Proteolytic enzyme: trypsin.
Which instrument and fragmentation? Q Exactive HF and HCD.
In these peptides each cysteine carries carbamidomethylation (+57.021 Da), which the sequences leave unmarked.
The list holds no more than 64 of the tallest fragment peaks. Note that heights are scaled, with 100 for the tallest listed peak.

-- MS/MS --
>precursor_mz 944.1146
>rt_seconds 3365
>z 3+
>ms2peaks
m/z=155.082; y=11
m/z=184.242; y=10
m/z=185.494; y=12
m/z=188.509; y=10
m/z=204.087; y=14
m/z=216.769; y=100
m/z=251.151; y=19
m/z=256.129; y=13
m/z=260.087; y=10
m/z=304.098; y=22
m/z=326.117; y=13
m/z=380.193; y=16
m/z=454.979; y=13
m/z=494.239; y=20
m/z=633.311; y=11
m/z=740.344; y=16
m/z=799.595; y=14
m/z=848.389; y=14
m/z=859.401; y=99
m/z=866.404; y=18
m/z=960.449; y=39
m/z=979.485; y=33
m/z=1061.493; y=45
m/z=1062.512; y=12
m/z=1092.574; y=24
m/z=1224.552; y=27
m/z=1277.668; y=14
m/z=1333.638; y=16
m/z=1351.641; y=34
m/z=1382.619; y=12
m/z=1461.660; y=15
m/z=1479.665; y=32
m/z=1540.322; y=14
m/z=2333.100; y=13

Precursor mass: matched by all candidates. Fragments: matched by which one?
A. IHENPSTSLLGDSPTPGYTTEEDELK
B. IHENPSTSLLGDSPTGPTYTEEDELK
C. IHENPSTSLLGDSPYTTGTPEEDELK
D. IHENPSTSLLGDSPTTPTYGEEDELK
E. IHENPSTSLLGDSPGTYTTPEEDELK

E, which is IHENPSTSLLGDSPGTYTTPEEDELK. Looking at matched b and y ions, we get 11 for A, 12 for B, 13 for C, 11 for D and 15 for E.

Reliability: secure
Annotation: 633.311 -> y5, 859.401 -> y7, 960.449 -> y8, 1061.493 -> y9, 1224.552 -> y10, 1382.619 -> y12, 1479.665 -> y13, 740.344 -> y13²⁺, 251.151 -> b2, 380.193 -> b3, 494.239 -> b4, 866.404 -> b8, 979.485 -> b9, 1092.574 -> b10, 1351.641 -> b13, 1461.660 -> y13-H2O, 848.389 -> b8-H2O, 1333.638 -> b13-H2O, 155.082 -> int PG, 256.129 -> int PGT, 260.087 -> int GDS